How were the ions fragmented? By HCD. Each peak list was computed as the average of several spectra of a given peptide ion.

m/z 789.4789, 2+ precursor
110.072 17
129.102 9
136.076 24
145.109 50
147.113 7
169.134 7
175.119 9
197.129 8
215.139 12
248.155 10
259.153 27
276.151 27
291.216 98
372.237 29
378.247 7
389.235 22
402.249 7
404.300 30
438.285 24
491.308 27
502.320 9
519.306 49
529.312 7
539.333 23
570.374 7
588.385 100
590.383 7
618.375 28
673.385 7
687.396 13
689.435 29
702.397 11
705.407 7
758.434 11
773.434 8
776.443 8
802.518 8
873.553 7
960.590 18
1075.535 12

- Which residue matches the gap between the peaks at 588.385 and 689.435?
  A gap of 101.050 fits threonine (T), residue mass 101.048.

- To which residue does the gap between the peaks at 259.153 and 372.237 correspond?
  The gap equals 113.084 and corresponds to leucine or isoleucine (L/I), which has a residue mass of 113.084.

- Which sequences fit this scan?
  [iTRAQ4plex]-NLFVSAITPSIK[iTRAQ4plex]
Chance of being right: 0.99
Could also be: nothing close

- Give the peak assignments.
  145.109 intact tag, 197.129 int. IT-H2O, 215.139 int. IT, 259.153 b1, 291.216 y1, 372.237 b2, 404.300 y2, 491.308 a3, 519.306 b3, 570.374 y4-H2O, 588.385 y4, 590.383 a4, 618.375 b4, 687.396 b5-H2O, 689.435 y5, 705.407 b5, 758.434 b6-H2O, 776.443 b6, 802.518 y6, 873.553 y7, 960.590 y8

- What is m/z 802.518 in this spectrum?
  The annotation at m/z 802.518 is y6, which stands for the last 6 residues (ITPSIK), charge 1+.

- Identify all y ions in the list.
  y1, y2, y4, y5, y6, y7 and y8.

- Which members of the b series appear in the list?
  b1, b2, b3, b4, b5 and b6.